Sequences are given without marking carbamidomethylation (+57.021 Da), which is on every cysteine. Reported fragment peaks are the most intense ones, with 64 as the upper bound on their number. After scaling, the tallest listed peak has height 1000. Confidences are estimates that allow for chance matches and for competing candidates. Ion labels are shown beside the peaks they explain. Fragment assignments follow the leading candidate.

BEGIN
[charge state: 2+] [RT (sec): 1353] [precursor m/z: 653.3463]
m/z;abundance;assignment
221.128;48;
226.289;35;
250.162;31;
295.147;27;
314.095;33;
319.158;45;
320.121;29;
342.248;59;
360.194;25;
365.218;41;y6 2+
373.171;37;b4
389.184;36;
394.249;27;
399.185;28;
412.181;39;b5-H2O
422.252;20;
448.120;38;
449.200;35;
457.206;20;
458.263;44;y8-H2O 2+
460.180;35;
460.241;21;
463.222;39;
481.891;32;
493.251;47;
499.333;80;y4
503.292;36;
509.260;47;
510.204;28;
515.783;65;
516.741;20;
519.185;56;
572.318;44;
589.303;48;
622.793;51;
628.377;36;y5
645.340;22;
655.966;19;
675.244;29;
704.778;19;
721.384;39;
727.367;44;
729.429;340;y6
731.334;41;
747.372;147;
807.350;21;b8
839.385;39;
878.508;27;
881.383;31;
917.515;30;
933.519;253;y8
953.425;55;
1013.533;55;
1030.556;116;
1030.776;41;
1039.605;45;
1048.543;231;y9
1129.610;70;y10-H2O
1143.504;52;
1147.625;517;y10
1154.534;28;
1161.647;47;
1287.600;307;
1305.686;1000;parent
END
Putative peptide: SAVDGFTEPVKR
Reliability: 99%
Calculated monoisotopic mass: 1304.6725 Da; Error: +4.3 ppm; Explained intensity: 54%; Backbone bonds with an ion: 6 of 11; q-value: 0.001; Taxon: Flavobacterium johnsoniae; Measured neutral mass: 1304.678 Da; Specificity: one end was not made by the enzyme

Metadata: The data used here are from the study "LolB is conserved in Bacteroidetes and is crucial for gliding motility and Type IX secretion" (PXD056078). Species sampled: Flavobacterium johnsoniae. Protein cleavage by trypsin. The peptides were measured on timsTOF Pro.